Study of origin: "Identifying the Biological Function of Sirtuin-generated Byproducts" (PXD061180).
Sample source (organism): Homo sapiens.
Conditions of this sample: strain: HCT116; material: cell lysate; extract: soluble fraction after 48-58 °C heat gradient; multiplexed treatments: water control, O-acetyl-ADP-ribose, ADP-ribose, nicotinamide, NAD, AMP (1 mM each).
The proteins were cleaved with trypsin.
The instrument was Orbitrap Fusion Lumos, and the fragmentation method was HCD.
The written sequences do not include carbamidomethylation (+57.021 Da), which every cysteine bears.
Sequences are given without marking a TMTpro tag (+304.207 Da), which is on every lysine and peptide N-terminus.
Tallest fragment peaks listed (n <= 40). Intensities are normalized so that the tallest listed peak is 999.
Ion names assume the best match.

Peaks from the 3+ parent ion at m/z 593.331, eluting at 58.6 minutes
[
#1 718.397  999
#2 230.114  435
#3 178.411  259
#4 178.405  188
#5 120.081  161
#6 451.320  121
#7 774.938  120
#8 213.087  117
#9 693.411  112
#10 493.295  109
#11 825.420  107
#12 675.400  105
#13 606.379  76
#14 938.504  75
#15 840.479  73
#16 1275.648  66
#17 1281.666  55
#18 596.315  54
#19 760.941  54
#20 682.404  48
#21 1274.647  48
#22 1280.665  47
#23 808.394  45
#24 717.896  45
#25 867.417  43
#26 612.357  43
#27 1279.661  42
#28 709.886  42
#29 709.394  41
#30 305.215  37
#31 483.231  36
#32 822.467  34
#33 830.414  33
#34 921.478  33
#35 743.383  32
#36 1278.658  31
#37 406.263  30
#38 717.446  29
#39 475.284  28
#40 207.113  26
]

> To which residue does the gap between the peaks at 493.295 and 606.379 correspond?
It works out to 113.084, which fits leucine or isoleucine (L/I) (residue mass 113.084).

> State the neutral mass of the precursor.
1776.971 Da, calculated as (m/z − 1.00728) × 3.

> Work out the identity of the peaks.
- Imm-F, 120.081
- y2-NH3, 213.087
- y2, 230.114
- whole tag, 305.215
- b1, 406.263
- b2-H2O, 475.284
- internal-NRPD, 483.231
- b2, 493.295
- b3, 606.379
- b8++, 612.357
- b4-H2O, 675.400
- b4, 693.411
- b10-H2O++, 709.394
- b10-NH3++, 709.886
- b10++, 718.397
- b11++, 774.938
- y7-NH3, 808.394
- b5-H2O, 822.467
- y7, 825.420
- b5, 840.479
- y8-NH3, 921.478
- y8, 938.504

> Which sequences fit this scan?
TSLSFLNRPDLPN
Reliability: 99%

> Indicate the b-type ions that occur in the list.
b1, b2, b3, b4, b5, b8, b10 and b11.

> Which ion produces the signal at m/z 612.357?
Peak at m/z 612.357, assigned b8++: the first 8 residues (TSLSFLNR), charge 2+.

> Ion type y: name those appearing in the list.
y2, y7 and y8.